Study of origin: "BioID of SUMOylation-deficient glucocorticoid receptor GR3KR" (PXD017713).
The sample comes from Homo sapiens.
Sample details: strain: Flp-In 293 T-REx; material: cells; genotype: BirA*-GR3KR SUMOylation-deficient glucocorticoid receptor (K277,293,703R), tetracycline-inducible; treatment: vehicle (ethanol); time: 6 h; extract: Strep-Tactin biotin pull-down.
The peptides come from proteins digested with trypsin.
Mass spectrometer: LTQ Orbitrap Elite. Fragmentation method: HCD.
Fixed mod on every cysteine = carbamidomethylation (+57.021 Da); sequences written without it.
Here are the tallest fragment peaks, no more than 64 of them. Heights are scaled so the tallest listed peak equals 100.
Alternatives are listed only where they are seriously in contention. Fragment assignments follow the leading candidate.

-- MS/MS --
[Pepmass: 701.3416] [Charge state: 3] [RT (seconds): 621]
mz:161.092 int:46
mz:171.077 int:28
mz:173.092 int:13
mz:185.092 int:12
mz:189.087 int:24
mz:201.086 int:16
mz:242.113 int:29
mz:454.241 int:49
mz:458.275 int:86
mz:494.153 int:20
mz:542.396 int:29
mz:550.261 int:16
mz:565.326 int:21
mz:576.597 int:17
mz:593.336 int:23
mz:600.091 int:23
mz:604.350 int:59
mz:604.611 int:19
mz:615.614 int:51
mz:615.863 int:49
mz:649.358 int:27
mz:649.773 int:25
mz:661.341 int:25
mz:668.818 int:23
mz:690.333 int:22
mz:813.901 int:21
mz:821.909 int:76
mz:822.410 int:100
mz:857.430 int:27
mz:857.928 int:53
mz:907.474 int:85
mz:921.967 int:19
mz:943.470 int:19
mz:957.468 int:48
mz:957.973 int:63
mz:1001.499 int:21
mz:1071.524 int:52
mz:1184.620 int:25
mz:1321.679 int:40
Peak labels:
ion	m/z
y7	943.470
y8 +Q	1071.524
y9 +L	1184.620
y10 +H	1321.679
y10 2+	661.341
y13 2+ +PSH	821.909
y14 2+ +A	857.430
y16 2+ +AE	957.468
b2 +TS	189.087
b2-H2O	171.077
b3-H2O	242.113
a2	161.092
y13 2+ isotope	822.410
y14 2+ isotope	857.928
y16 2+ isotope	957.973
Candidates, best first:
  TSAEAPSHHLQQQQQQQR (0.90)
Molecular formula: C85H136N32O31
Theoretical neutral mass: 2101.0049 Da
Explained intensity: 47%
Backbone bonds with an ion: 7 of 17
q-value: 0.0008
From protein: TBC1 domain family member 5 (TBC1D5, Q92609)
Position in protein: 499-516
Taxon: Homo sapiens
Neutral mass: 2101.003 Da